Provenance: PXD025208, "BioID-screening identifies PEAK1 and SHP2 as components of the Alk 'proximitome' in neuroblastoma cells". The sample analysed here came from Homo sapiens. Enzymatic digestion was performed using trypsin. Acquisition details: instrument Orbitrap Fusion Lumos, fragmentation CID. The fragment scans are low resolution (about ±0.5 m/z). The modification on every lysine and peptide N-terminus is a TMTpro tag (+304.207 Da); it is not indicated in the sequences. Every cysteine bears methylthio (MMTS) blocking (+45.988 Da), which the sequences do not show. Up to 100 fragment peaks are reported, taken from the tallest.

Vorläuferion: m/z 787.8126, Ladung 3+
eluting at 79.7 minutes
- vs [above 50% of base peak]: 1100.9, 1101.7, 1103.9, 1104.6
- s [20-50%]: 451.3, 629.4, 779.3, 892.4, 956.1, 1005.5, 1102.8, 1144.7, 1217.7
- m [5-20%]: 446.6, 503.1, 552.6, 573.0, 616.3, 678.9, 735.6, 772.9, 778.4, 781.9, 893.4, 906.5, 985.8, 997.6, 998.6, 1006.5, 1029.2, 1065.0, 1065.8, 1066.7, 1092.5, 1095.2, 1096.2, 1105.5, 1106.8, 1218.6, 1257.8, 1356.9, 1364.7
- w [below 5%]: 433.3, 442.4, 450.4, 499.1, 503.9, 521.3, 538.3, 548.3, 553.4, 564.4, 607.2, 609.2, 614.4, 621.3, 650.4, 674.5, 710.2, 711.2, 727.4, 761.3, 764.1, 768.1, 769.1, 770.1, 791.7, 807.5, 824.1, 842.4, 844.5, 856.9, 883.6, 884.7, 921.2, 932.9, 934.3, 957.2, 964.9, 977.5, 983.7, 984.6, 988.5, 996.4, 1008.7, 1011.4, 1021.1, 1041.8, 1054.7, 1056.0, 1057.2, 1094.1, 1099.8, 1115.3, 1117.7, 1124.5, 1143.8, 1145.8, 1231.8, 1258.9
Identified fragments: 451.3 (y1); 883.6 (y2); 997.6 (y3); 1144.7 (y4); 573.0 (y4++); 1257.8 (y5); 629.4 (y5++); 1356.9 (y6); 678.9 (y6++); 521.3 (b2); 650.4 (b3); 779.3 (b4); 892.4 (b5); 1005.5 (b6); 1104.6 (b7); 1217.7 (b8); 1364.7 (b9); 956.1 (b11++); 503.1 (b6++ or b2-H2O); 781.9 (prec-H2O+++); 893.4 (b5 iso1); 998.6 (y3 iso1); 1006.5 (b6 iso1); 1105.5 (b7 iso1); 1145.8 (y4 iso1); 1218.6 (b8 iso1); 1258.9 (y5 iso1)
Match: SEEELLVIFNKK
Confidence: high, 99%
Modified residues: only the fixed ones; Chemical formula: C90[13C]21H184N18[15N]6O30; Calculated monoisotopic mass: 2360.4137 Da; Precursor mass error: +1.0 ppm; Cleavages seen: 10 of 11; Observed mass: 2360.416 Da; Residues whose order the peaks leave open: S1-E2